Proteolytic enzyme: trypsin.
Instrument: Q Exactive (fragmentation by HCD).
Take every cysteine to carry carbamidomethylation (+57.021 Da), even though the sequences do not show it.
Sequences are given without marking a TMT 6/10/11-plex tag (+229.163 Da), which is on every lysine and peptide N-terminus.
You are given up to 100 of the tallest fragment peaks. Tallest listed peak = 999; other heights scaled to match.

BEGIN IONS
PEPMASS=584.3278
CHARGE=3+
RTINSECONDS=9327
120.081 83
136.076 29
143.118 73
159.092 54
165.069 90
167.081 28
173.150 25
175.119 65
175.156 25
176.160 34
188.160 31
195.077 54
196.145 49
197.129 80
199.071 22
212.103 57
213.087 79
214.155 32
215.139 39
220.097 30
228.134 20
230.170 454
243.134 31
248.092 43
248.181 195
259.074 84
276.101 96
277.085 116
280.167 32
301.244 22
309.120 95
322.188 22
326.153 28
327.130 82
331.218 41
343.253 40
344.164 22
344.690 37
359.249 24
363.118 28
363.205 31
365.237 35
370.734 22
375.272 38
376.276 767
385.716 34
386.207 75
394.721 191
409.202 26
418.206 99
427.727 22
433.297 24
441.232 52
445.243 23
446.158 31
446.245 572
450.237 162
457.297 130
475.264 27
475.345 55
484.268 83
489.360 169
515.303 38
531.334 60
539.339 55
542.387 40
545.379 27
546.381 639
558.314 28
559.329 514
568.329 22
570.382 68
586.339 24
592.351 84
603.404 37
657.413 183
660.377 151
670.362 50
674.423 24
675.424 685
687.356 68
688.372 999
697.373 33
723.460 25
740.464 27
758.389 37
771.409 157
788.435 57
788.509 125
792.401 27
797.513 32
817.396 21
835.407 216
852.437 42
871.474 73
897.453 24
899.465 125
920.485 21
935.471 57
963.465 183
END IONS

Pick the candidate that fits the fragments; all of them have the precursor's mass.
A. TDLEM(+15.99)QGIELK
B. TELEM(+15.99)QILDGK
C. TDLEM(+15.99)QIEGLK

C: TDLEM(+15.99)QIEGLK. Number of matched b and y ions: 9 for A, 3 for B and 11 for C.

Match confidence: 99%
Assigned peaks: 376.276 y1+ | 489.360 y2+ | 546.381 y3+ | 675.424 y4+ | 788.509 y5+ | 331.218 b1+ | 446.245 b2+ | 559.329 b3+ | 688.372 b4+ | 835.407 b5+ | 963.465 b6+ | 359.249 y1-NH3+ | 657.413 y4-H2O+ | 670.362 b4-H2O+ | 771.409 b5-CH4SO+ | 817.396 b5-H2O+ | 899.465 b6-CH4SO+ | 531.334 a3+ | 660.377 a4+ | 935.471 a6+ | 215.139 internal LE-CO | 243.134 internal LE | 259.074 internal EM(+15.99)-H2O | 276.101 internal M(+15.99)Q | 277.085 internal EM(+15.99) | 230.170 cleaved tag